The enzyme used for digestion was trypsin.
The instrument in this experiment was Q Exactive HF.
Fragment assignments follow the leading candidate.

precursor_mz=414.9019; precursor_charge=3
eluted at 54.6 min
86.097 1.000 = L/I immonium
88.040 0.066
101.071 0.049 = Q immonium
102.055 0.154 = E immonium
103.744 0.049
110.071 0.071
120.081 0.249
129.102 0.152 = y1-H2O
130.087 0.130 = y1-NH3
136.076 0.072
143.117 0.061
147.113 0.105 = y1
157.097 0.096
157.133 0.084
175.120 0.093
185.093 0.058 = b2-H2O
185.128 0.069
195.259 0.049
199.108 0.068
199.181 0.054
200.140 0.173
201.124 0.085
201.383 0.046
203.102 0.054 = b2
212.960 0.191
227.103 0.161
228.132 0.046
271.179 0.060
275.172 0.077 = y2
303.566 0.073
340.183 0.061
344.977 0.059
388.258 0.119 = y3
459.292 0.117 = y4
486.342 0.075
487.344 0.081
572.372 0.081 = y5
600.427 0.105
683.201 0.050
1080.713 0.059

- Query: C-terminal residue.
  Lysine, symbol K.

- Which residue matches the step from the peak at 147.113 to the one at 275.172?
  The residue matching the gap of 128.059 is glutamine (Q), residue mass 128.059.

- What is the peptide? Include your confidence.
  {"TTPELEIALQK": "99%"}

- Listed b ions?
  b2.

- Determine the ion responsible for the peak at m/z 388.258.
  The peak at m/z 388.258 is y3: the last 3 residues (LQK), charge 1+.

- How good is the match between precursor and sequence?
  That is an error of -2.3 ppm, since the calculated m/z is 414.9028.

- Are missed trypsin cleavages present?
  Missed cleavages: none.